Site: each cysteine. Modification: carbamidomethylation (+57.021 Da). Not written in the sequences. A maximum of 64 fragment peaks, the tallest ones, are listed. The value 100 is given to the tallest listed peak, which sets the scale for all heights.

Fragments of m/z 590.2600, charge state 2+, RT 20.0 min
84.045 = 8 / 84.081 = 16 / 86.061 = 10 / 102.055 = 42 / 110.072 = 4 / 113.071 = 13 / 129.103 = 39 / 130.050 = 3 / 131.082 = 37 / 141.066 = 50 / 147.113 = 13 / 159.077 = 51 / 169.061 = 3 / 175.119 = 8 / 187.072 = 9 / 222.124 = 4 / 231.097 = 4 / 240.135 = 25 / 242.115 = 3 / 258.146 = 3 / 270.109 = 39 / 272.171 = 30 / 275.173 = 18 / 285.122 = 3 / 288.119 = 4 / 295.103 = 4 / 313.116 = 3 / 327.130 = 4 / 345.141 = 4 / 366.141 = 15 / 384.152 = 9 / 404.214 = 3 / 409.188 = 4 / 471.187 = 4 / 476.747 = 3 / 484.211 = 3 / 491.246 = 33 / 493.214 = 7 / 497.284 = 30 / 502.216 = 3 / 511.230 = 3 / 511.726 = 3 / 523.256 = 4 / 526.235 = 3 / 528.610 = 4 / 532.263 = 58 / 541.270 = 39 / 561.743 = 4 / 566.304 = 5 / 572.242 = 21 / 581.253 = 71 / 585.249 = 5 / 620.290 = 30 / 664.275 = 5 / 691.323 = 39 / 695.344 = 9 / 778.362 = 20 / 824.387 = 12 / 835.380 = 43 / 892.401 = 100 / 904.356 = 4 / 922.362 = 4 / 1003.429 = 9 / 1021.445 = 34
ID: GTEGGSAESEGAK 99%
Elemental formula: C45H74N14O23
Calculated mass: 1178.5051 Da
Bond coverage: 11 of 12
Organism: Homo sapiens
Residues the ladder does not order: G11-A12
Fragment assignments: 84.045 = imm. E-18, 84.081 = imm. K-17, 102.055 = imm. E, 129.103 = y1-18, 131.082 = a2, 141.066 = b2-18, 147.113 = y1, 159.077 = b2, 169.061 = internal EG-18, 187.072 = internal EG, 231.097 = internal TE, 258.146 = y3-17, 270.109 = b3-18, 275.173 = y3, 288.119 = b3, 327.130 = b4-18, 345.141 = b4, 384.152 = b5-18, 404.214 = y4, 409.188 = y9-18^2, 471.187 = b6-18, 491.246 = y5, 502.216 = y11-18^2, 511.230 = y11^2, 561.743 = y12^2, 581.253 = p-18^2, 620.290 = y6, 691.323 = y7, 778.362 = y8, 835.380 = y9, 892.401 = y10, 1003.429 = y11-18, 1021.445 = y11

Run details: The origin of the sample is Homo sapiens. Recorded for this sample: material: glioblastoma cell line cells. Precursors were fragmented using HCD.